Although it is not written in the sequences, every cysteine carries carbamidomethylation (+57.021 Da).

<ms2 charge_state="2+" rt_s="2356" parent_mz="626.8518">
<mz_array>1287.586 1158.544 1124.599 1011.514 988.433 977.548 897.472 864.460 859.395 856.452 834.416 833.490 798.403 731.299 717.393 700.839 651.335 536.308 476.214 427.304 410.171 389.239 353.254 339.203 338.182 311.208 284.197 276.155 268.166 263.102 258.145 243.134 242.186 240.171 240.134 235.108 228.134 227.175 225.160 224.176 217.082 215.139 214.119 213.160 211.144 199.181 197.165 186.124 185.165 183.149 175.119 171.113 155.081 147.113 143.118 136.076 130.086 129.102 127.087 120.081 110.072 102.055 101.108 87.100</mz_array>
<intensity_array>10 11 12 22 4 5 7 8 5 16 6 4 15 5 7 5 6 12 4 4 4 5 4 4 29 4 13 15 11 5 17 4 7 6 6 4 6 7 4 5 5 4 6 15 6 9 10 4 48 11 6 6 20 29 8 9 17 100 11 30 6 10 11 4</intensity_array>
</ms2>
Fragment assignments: 101.11 [a1] | 102.06 [imm(E)] | 120.08 [imm(F)] | 129.10 [y1-H2O] | 130.09 [y1-NH3] | 147.11 [y1] | 224.18 [b2-H2O] | 225.16 [b2-NH3] | 242.19 [b2] | 258.15 [y2-H2O] | 276.16 [y2] | 339.20 [b3-NH3] | 389.24 [y3] | 410.17 [int FDF] | 476.21 [int NVFD] | 536.31 [y4] | 651.34 [y5] | 717.39 [b6] | 798.40 [y6] | 864.46 [b7] | 897.47 [y7] | 977.55 [b8] | 1011.51 [y8] | 1124.60 [y9]
Best match: KLNVFDFLEK
P(correct): 0.99
Modifications: none | Molecular formula: C60H93N13O16 | Intensity explained: 50% | Bonds covered: 9 of 9 | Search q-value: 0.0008 | Organism: Thermoclostridium stercorarium | Cleavage: one end was not made by the enzyme | Stretches of unproven order: none

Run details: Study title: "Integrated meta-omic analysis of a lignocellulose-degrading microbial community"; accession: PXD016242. The enzyme used for digestion was trypsin. The instrument was Q Exactive, and the fragmentation method was HCD.